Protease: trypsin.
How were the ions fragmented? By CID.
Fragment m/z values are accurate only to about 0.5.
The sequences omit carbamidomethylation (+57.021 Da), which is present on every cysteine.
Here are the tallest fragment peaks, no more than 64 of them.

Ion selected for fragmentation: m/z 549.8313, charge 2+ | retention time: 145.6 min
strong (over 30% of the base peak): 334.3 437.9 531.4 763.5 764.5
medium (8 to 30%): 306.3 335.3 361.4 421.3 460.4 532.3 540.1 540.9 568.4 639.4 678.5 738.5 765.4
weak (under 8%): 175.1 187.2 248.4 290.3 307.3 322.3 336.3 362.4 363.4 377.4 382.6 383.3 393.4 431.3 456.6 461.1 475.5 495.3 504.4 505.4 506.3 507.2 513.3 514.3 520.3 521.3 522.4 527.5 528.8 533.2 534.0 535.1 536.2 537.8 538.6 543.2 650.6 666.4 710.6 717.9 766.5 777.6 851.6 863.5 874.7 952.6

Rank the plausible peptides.
[Gln->pyro-Glu]-QIPVFAVITK
Est. probability: 0.99
Alternatives: none

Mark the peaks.
- 361.4: y3
- 460.4: y4
- 531.4: y5
- 678.5: y6
- 874.7: y8
- 437.9: y8++
- 421.3: b4
- 568.4: b5
- 639.4: b6
- 738.5: b7
- 851.6: b8
- 952.6: b9
- 393.4: a4
- 540.9: parent-H2O++
- 362.4: y3 13C
- 532.3: y5 13C

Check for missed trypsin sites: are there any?
None were missed.

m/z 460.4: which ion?
m/z 460.4 is due to y4, that is, the last 4 residues (VITK), charge 1+.

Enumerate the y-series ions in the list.
y3, y4, y5, y6 and y8.